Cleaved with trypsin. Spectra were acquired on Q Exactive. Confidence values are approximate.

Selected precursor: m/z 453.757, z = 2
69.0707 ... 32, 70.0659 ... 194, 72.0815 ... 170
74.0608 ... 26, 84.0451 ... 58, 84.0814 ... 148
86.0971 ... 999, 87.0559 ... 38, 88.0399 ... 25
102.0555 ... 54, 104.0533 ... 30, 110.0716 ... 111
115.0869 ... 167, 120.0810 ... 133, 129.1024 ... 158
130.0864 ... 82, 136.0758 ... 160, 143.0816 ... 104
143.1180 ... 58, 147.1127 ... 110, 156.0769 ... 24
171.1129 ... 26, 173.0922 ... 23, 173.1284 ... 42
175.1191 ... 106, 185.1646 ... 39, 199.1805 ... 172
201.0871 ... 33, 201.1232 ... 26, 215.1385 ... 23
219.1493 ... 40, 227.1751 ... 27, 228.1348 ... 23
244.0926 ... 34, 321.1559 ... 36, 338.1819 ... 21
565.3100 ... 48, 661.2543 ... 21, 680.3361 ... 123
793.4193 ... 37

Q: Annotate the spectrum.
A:
175.1191,y_1
338.1819,y_2
565.3100,y_4
680.3361,y_5
793.4193,y_6
227.1751,b_2
321.1559,y_2-NH3
199.1805,a_2
228.1348,internal QV
244.0926,internal DQ
72.0815,imm. V
84.0451,imm. Q-NH3
86.0971,imm. L/I
88.0399,imm. D
136.0758,imm. Y

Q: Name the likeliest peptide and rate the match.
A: {"IIDQVYR": "fairly confident", "ILDQVYR": "doubtful"}
The I/L forms fit the peaks equally well.

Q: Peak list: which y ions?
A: y1, y2, y4, y5 and y6.

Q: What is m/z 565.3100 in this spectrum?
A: Assignment for m/z 565.3100: y_4, i.e. the last 4 residues (QVYR), charge 1+.

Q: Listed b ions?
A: b2.